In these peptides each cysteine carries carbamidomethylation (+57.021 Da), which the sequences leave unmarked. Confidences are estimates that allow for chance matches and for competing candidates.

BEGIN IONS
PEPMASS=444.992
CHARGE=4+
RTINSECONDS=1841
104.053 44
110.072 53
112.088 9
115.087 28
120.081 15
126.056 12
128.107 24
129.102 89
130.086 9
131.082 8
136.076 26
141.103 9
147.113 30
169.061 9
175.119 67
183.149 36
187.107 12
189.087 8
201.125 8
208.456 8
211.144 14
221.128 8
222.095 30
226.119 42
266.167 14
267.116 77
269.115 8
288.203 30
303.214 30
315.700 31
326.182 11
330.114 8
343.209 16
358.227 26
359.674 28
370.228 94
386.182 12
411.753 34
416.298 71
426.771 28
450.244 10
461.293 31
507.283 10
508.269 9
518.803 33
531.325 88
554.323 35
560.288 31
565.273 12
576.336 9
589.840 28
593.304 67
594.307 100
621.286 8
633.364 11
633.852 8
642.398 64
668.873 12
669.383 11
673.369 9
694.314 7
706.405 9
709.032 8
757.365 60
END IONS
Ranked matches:
  SGAPQASAADVVVVHGRR	0.99
Modifications: none
Elemental formula: C74H125N27O24
Calculated mass: 1775.9391 Da
Intensity explained: 24%
Protein: 3-ketoacyl-CoA thiolase, peroxisomal (ACAA1, P09110)
Residues: 28-45
Species: Homo sapiens
Measured neutral mass: 1775.939 Da
Cleavage: one end was not made by the enzyme
Residues whose order the peaks leave open: S1-Q5, V12-H15, G16-R17
Peaks accounted for:
175.119  y1
130.086  y3^3
411.753  y7^2
461.293  y8^2
518.803  y9^2
554.323  y10^2
589.840  y11^2
633.364  y12^2
668.873  y13^2
370.228  y3-H2O
508.269  y4-NH3
706.405  y6-NH3
110.072  immonium H
112.088  immonium R-NH3

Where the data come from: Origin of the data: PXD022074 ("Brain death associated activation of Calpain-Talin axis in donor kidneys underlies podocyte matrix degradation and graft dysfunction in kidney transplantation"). Origin (species): Homo sapiens. Recorded for this sample: run type: fraction series; material: kidney cortex biopsy, pooled; fraction: gel slice 15. Peptides were generated by digestion with trypsin. These spectra were measured on Q Exactive HF.